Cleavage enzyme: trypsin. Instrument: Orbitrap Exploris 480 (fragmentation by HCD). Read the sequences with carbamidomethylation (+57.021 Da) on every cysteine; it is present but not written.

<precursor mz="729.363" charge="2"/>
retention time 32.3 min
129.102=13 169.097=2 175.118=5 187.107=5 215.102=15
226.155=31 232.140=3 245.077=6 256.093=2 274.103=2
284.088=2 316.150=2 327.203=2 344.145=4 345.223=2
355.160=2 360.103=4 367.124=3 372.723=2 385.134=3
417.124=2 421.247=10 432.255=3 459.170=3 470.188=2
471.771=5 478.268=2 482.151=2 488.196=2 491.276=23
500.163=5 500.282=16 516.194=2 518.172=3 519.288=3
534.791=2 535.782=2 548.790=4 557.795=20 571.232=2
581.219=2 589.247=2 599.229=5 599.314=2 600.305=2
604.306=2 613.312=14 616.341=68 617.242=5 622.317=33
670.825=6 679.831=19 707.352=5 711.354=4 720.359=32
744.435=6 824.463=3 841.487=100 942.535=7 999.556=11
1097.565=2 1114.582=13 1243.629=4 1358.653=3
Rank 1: VDEN(deam)GTPKPSSLGR
Est. probability: 99%
Elemental formula: C60H100N18O24 | Theoretical neutral mass: 1456.7158 Da | Cleavages seen: 13 of 13 | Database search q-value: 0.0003
Ions assigned: y1 +R at 175.118; y2 +G at 232.140; y3 +L at 345.223; y4 +S at 432.255; y5 +S at 519.288; y6 +P at 616.341; y7 +K at 744.435; y7²⁺ at 372.723; y8 +P at 841.487; y8²⁺ at 421.247; y9 +T at 942.535; y9²⁺ at 471.771; y10 +G at 999.556; y10²⁺ at 500.282; y11 +N(deam) at 1114.582; y11²⁺ at 557.795; y12 +E at 1243.629; y12²⁺ at 622.317; y13 +D at 1358.653; y13²⁺ at 679.831; b2 +VD at 215.102; b3 +E at 344.145; b4 +N(deam) at 459.170; b5 +G at 516.194; b6 +T at 617.242; y6-NH3 at 599.314; y8-NH3 at 824.463; y10-H2O²⁺ at 491.276; y11-NH3 at 1097.565; y11-H2O²⁺ at 548.790; y12-H2O²⁺ at 613.312; y13-H2O²⁺ at 670.825; b6-H2O at 599.229; a2 at 187.107; a3 at 316.150; a5 at 488.196; a6 at 589.247; precursor-H2O²⁺ at 720.359; int. PK at 226.155; int. DE at 245.077; int. N(deam)GT-H2O at 256.093; int. N(deam)GT at 274.103; int. TPK at 327.203; int. DEN(deam) at 360.103; int. DEN(deam)G at 417.124